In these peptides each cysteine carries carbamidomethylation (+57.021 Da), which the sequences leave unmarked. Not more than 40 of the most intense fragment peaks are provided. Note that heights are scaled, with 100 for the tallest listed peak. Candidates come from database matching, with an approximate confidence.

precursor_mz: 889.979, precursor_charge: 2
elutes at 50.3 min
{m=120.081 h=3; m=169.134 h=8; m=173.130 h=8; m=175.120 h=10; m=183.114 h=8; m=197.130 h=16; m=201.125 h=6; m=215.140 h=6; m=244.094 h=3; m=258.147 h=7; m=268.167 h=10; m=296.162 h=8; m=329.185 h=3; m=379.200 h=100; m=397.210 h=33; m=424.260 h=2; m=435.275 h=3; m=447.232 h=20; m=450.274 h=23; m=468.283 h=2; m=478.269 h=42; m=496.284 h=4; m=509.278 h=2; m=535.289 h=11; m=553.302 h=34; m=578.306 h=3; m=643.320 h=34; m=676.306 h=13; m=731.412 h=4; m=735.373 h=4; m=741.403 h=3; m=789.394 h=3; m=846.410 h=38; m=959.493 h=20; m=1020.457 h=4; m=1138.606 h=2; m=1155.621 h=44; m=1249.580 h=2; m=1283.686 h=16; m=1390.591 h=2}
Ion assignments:
mz,ion
169.13,PV-CO internal
173.13,TV-CO internal
175.12,y1
183.11,TV-H2O internal
197.13,PV internal
201.13,TV internal
215.14,IT internal
258.15,TVG internal
268.17,a3
296.16,b3
329.19,TVGA internal
379.20,b4-H2O
397.21,b4
447.23,y5
468.28,a5
478.27,b5-H2O
496.28,b5
535.29,b6-H2O
553.30,b6
578.31,y12^2
676.31,y7
789.39,y8
846.41,y9
959.49,y10
1138.61,y12-NH3
1155.62,y12
1283.69,y14
Best candidate: (pyro)-QAITVGAPVIGLNDSGGAR
Posterior probability: 99%
Intensity explained: 84%
Bond coverage: 11 of 18
Protein's organism: Homo sapiens
Residues the ladder does not order: Q1-I3, P8-V9, N13-D14, S15-A18

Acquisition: Species of origin: Homo sapiens. Fragmentation technique: HCD.